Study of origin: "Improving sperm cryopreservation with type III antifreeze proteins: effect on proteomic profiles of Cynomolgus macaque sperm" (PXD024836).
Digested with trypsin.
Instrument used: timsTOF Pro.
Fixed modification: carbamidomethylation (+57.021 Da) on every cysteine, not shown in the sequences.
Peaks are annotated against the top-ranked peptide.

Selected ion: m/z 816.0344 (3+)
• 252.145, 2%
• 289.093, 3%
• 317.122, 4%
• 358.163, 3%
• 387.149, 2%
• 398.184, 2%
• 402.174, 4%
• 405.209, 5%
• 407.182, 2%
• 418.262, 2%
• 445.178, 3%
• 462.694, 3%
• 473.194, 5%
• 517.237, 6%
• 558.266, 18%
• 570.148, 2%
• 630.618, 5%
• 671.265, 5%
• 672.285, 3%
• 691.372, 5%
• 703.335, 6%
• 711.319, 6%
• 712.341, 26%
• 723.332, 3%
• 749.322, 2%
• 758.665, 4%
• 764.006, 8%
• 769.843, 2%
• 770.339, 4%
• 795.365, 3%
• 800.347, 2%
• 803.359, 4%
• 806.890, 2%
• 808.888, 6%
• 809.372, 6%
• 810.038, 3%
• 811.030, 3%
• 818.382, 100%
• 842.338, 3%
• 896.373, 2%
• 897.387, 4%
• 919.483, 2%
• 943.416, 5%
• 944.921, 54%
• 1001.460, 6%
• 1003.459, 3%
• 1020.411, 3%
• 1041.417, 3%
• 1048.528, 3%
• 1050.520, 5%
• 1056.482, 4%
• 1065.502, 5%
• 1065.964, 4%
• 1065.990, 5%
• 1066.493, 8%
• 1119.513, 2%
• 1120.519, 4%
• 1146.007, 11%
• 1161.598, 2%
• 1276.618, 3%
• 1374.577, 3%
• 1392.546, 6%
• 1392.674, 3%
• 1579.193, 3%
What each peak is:
- b3, 317.12
- CQL internal, 402.17
- b4, 445.18
- b5, 558.27
- b7, 712.34
- y20+++, 764.01
- y14++, 803.36
- precursor-H2O+++, 810.04
- y17++, 944.92
- y18++, 1001.46
- y19-H2O++, 1056.48
- y19++, 1065.50
- y10, 1119.51
Interpretation: GVCQLPGESHYVSFDGSNHSIR [0.75]; or something else [0.25]